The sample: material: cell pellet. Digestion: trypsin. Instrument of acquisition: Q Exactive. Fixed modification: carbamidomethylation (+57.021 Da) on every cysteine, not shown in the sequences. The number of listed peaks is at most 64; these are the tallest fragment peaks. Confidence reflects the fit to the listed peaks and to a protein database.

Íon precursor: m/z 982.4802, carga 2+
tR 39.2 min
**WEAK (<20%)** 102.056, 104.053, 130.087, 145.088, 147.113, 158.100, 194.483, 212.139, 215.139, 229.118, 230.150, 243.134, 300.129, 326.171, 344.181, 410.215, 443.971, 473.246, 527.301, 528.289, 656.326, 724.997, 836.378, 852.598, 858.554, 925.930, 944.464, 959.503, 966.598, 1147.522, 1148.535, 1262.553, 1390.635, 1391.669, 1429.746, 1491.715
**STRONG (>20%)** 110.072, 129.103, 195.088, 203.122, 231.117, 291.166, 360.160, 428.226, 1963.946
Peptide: MVELTKDSFEQEVHGSK
Confidence: 0.99
Modified residues: none
Calculated mass: 1962.9357 Da
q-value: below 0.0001
Assignments:
a_2	203.122
b_3	360.160
b_2	231.117
y_4	428.226
y_1-H2O	129.103
Imm-H	110.072
y_3	291.166
p	1963.946
int(HG)	195.088
y_11	1262.553
Imm-M	104.053
y_13	1491.715
int(ELT-H2O)	326.171
y_12	1390.635
y_10	1147.522
b_4	473.246
y_1	147.113
int(VE)	229.118
int(LT)	215.139
int(TK)	230.150
y_5	527.301
int(ELT)	344.181
int(EL)	243.134
Imm-E	102.056
y_4-H2O	410.215
y_6	656.326
int(TK-H2O)	212.139
y_1-NH3	130.087